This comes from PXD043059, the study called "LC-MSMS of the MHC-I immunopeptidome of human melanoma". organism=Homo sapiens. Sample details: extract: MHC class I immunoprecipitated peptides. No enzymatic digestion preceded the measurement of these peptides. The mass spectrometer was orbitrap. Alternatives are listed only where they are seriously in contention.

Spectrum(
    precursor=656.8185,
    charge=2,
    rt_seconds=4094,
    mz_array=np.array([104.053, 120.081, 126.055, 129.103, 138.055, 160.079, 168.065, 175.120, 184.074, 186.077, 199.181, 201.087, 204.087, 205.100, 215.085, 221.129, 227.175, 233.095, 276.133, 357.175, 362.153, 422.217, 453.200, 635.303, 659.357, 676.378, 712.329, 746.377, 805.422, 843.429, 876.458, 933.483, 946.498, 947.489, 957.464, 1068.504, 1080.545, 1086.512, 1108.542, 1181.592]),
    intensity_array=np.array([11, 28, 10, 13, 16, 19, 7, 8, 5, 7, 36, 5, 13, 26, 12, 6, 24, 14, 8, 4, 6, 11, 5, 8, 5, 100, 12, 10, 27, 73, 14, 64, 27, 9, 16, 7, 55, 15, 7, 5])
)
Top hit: MTFGAEPYAGLR (prob. 90%)
Modified residues: none; Formula: C59H89N15O17S; Matched intensity: 52%; Cleavages seen: 7 of 11; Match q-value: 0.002; Protein: Receptor tyrosine-protein kinase erbB-3 (ERBB3, P21860); Protein's organism: Homo sapiens
Ion assignments: 104.053: Imm-M, 120.081: Imm-F, 175.120: y1, 201.087: internal AE, 205.100: a2, 215.085: b2-18, 233.095: b2, 276.133: internal FGA, 362.153: b3-18, 659.357: y6-17, 676.378: y6, 805.422: y7, 876.458: y8, 933.483: y9, 1080.545: y10, 1181.592: y11